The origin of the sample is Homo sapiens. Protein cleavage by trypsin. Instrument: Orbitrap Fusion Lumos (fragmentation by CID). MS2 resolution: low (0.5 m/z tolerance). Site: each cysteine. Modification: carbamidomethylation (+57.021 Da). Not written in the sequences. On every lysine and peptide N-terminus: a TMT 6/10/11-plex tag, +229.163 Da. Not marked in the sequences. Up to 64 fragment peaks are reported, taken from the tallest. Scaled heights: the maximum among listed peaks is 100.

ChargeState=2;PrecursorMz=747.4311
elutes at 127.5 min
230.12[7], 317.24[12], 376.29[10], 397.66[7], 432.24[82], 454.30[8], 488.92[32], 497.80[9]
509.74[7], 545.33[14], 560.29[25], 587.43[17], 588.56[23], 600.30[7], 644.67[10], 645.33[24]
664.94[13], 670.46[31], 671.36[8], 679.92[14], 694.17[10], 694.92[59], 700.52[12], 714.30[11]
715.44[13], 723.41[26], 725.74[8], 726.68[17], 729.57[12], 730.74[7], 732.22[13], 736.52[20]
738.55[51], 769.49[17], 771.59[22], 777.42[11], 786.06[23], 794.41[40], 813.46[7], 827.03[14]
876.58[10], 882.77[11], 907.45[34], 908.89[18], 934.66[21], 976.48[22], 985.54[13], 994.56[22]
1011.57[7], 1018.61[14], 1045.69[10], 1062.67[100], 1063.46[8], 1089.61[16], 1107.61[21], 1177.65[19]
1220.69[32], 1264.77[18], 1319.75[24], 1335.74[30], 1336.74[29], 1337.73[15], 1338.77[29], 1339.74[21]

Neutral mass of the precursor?
That works out to 1492.848 Da: (m/z − 1.00728) × 2.

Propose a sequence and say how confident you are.
SDQYAISLIVR (99%)

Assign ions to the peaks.
1062.67	y9
432.24	b2
738.55	p-H2O^2
794.41	b5
907.45	b6
1220.69	b9
723.41	b4
560.29	b3
1319.75	b10
976.48	b7-H2O
771.59	y7
994.56	b7
1107.61	b8
934.66	y8
1177.65	y10
587.43	y5
1089.61	b8-H2O
700.52	y6
317.24	b1
777.42	b5-NH3

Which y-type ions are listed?
y5, y6, y7, y8, y9 and y10.

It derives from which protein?
WD repeat and coiled-coil-containing protein (WDCP, Q9H6R7), residues 419 to 429.

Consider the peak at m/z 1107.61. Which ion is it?
m/z: 1107.61 | Ion: b8 | Description: the first 8 residues (SDQYAISL), charge 1+

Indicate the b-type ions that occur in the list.
b1, b2, b3, b4, b5, b6, b7, b8, b9 and b10.